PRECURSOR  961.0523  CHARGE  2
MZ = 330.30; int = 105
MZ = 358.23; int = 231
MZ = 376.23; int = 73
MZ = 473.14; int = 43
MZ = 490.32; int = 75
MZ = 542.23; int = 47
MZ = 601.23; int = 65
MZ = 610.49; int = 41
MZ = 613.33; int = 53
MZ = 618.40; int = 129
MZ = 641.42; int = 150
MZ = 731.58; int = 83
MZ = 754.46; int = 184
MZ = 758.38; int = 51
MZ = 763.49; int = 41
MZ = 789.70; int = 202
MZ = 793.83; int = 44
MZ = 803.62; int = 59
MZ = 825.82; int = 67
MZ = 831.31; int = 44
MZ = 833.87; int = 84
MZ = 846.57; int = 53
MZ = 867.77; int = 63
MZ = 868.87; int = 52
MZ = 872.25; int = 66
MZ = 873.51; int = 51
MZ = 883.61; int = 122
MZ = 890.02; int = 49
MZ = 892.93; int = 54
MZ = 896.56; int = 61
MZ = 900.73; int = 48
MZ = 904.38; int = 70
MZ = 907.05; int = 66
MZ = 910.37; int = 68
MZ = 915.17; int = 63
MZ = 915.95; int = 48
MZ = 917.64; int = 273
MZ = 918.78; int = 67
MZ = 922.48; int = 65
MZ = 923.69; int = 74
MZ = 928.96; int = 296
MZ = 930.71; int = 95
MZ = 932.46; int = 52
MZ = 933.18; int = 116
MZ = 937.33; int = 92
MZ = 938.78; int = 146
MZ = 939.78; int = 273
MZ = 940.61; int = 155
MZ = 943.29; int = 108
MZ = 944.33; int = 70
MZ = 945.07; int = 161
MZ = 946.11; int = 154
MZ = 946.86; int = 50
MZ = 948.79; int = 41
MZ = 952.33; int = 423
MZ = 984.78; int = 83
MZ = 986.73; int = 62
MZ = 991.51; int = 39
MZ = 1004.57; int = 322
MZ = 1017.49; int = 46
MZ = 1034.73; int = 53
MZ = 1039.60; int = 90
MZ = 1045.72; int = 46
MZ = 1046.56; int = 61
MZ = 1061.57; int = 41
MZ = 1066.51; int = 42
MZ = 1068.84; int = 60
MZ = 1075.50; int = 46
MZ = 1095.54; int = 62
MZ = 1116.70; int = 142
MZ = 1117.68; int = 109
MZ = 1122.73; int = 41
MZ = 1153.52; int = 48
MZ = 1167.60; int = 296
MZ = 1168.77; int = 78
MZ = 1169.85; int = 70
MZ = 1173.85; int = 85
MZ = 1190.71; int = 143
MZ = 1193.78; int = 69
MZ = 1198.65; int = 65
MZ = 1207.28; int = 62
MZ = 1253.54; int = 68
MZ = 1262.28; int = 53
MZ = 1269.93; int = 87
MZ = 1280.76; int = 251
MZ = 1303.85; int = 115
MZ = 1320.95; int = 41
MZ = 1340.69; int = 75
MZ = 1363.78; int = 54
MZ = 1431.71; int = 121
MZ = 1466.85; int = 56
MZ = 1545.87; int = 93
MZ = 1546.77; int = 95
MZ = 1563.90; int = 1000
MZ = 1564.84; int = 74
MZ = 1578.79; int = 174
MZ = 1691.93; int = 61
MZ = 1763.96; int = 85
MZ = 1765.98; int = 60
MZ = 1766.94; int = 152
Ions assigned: 330.30 (a1+) | 358.23 (b1+) | 376.23 (y1+) | 490.32 (y2+) | 542.23 (b3+) | 613.33 (a4+) | 618.40 (y3+) | 641.42 (b4+) | 731.58 (y4+) | 754.46 (b5+) | 917.64 (y5+ or b6+) | 952.33 (precursor-H2O++) | 1004.57 (y6+) | 1167.60 (y7+) | 1168.77 (y7+ M+1) | 1190.71 (b8+) | 1280.76 (y8+) | 1303.85 (b9+) | 1431.71 (b10+) | 1466.85 (y10+) | 1545.87 (b11+) | 1546.77 (b11+ M+1) | 1563.90 (y11+) | 1564.84 (y11+ M+1)
Hits:
1. [TMT6plex]-QPSVIYSWIQNK[TMT6plex] (confidence 99%)
Mods: a TMT 6/10/11-plex tag on the N-terminus and a TMT 6/10/11-plex tag on K12; Molecular formula: C84[13C]8H143N19[15N]2O23; Precursor error: +1.3 ppm; Cleavages seen: 10 of 11; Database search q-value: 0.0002; From protein: Nucleoporin NDC1 (Ndc1, Q8VCB1); Protein's organism: Mus musculus; Neutral mass: 1920.090 Da

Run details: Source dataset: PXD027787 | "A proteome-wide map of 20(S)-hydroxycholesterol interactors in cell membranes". The sample was obtained from Mus musculus. Sample details: strain: NIH3T3; material: cell lysate; extract: biotinylated 20(S)-hydroxycholesterol probe pulldown; method: TMT6plex labelling, real-time search. Digested with trypsin. Fragment ions were generated by CID. Fragment tolerance: 0.5 m/z.